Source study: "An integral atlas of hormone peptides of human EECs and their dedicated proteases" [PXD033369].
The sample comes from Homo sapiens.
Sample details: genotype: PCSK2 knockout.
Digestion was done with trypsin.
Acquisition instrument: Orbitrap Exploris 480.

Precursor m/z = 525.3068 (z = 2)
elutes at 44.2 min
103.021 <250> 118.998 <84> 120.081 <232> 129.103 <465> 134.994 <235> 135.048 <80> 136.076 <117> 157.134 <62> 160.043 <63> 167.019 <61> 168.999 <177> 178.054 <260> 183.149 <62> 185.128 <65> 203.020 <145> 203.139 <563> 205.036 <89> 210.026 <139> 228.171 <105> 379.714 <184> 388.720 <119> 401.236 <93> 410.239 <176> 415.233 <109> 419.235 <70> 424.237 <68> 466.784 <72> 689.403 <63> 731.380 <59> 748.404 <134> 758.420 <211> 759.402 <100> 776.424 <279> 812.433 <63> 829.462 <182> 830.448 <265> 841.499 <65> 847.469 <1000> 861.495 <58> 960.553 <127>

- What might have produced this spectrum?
  VKVTFNSALA (very high)

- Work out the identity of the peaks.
  120.081 -> imm. F, 185.128 -> y2-18, 203.139 -> y2, 228.171 -> b2, 379.714 -> b7-18(2+), 388.720 -> b7(2+), 415.233 -> b8-18(2+), 424.237 -> b8(2+), 689.403 -> b6, 758.420 -> b7-18, 759.402 -> b7-17, 829.462 -> b8-18, 830.448 -> b8-17, 847.469 -> b8, 960.553 -> b9

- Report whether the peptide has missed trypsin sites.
  Missed cleavage count: 1; located after K2.